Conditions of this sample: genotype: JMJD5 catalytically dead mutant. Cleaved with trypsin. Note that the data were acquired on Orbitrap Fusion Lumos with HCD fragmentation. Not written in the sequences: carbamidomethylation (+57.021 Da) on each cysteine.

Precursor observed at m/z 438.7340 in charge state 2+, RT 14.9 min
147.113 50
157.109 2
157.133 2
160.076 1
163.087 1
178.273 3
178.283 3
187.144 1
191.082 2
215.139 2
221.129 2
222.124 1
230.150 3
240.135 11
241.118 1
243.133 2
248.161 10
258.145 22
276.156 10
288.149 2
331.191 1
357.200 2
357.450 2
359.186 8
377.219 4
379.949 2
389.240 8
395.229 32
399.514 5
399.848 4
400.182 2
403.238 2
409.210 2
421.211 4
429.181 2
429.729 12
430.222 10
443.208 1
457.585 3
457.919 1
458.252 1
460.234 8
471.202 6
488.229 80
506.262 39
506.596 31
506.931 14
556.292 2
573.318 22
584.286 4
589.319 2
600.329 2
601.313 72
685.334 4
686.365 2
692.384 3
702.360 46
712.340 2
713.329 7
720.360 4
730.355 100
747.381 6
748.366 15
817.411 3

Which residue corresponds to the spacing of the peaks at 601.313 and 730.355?
The interval measures 129.042 and matches glutamate (E), residue mass 129.043.

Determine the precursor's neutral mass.
The expression (m/z − 1.00728) × 2 evaluates to 875.453 Da.

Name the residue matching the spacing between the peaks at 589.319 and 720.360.
gap=131.041; residue=methionine (M); residue mass=131.040

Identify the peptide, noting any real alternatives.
{"RMAELEK": "99%"}

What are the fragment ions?
147.113,y1
215.139,int. EL-CO
243.133,int. EL
258.145,y2-H2O
276.156,y2
288.149,b2
331.191,a3
359.186,b3
389.240,y3
429.729,precursor-H2O^2
430.222,precursor-NH3^2
460.234,a4
471.202,b4-NH3
488.229,b4
573.318,a5
584.286,b5-NH3
589.319,y5
601.313,b5
702.360,a6
712.340,b6-H2O
713.329,b6-NH3
720.360,y6
730.355,b6

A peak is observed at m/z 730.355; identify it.
m/z 730.355 is due to b6, that is, the first 6 residues (RMAELE), charge 1+.

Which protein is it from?
E3 ubiquitin-protein ligase BRE1B (RNF40, O75150, Homo sapiens), residues 349 to 355; the same sequence is also encoded elsewhere (other genes: 2).

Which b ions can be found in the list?
b2, b3, b4, b5 and b6.

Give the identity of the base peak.
m/z 730.355 is identified as b6, representing the first 6 residues (RMAELE), charge 1+.